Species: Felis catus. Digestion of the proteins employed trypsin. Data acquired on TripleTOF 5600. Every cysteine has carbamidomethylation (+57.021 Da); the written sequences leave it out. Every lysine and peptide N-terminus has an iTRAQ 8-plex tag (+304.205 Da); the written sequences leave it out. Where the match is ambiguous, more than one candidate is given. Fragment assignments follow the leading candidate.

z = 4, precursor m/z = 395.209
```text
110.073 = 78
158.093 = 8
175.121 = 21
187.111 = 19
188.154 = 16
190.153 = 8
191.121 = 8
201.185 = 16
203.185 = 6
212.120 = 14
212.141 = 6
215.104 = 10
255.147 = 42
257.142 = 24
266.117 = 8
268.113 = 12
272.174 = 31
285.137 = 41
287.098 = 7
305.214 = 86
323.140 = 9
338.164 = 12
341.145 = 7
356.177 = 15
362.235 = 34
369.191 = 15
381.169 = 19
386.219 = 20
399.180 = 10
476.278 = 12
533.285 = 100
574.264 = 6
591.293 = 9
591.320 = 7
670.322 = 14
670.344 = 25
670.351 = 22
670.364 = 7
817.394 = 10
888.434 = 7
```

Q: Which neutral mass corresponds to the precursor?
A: In daltons, 1576.807, from (m/z − 1.00728) × 4.

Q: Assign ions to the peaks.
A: 533.29 = y4 | 305.21 = cleaved tag | 110.07 = imm(H) | 255.15 = y2-NH3 | 285.14 = FH internal | 362.24 = b1 | 272.17 = y2 | 670.34 = y5 | 257.14 = FH-CO internal | 175.12 = y1 | 386.22 = y3 | 369.19 = y3-NH3 | 476.28 = b2 | 399.18 = HFN internal | 215.10 = DV internal | 591.29 = b3 | 158.09 = y1-NH3 | 888.43 = y7

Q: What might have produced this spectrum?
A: GNDVAFHFNPR (prob. 99%)

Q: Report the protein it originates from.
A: Galectin (LGALS3, A0ABI7Z349), residues 192 to 202.

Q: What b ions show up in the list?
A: b1, b2 and b3.

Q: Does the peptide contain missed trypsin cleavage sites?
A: No, none.

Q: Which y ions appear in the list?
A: y1, y2, y3, y4, y5 and y7.